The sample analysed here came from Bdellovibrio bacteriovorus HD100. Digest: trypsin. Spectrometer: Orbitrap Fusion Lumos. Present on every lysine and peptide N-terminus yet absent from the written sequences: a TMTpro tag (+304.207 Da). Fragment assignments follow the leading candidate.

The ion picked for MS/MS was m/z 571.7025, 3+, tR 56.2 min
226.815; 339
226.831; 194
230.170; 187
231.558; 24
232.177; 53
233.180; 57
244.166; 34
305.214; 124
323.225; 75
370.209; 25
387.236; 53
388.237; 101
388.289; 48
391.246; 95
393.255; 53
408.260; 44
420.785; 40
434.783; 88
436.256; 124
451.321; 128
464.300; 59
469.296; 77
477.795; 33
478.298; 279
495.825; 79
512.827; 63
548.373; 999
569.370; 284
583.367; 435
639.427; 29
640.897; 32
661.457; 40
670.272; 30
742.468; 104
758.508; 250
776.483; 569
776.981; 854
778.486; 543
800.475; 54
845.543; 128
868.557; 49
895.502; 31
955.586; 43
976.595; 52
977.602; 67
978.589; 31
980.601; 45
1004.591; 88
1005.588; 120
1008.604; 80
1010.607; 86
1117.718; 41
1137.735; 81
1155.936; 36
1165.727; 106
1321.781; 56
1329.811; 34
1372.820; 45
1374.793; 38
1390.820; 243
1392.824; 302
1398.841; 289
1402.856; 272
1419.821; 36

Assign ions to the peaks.
451.32,y1+
548.37,y2+
661.46,y3+
758.51,y4+
845.54,y5+
639.43,y6++
436.26,b1+
868.56,b2+
434.78,b2++
955.59,b3+
478.30,b3++
1165.73,b5+
583.37,b5++
469.30,b3-H2O++
408.26,a1+
1137.74,a5+
305.21,tag ion

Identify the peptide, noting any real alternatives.
  MKSPLPK (prob. 0.99)

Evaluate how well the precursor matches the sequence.
A theoretical m/z of 571.7020 puts the error at +1.0 ppm.

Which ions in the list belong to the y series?
y1, y2, y3, y4, y5 and y6.

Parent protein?
Bifunctional protein GlmU (glmU, Q6MHV9), residues 14 to 20.

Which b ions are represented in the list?
b1, b2, b3 and b5.